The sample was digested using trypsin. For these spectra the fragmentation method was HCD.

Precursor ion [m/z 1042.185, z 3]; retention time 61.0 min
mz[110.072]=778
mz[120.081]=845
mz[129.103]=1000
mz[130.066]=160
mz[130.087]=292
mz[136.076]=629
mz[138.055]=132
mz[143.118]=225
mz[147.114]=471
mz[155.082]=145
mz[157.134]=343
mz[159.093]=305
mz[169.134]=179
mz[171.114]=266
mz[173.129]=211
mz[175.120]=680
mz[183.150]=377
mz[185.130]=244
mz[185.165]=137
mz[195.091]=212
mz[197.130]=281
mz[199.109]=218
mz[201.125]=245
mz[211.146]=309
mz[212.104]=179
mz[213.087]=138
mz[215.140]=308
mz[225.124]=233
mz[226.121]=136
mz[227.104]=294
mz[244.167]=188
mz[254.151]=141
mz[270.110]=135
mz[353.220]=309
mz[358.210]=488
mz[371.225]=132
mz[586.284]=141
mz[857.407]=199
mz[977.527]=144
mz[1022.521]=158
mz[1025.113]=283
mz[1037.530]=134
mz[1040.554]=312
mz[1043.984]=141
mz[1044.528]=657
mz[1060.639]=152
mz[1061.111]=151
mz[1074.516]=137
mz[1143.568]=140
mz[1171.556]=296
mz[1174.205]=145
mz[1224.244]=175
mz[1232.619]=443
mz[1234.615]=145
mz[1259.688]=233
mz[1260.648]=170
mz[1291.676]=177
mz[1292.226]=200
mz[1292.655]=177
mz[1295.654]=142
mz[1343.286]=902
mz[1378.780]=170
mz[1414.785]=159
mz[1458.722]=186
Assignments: 147.114 = y1 | 358.210 = y3 | 1232.619 = y11 | 1458.722 = y13 | 185.130 = b2 | 129.103 = y1-H2O | 130.087 = y1-NH3 | 1260.648 = b12-NH3 | 157.134 = a2 | 110.072 = immonium H | 120.081 = immonium F | 159.093 = immonium W
Proposed peptide: AITTGWVHPSINQFNPEPSVEFDTVPNK [weak]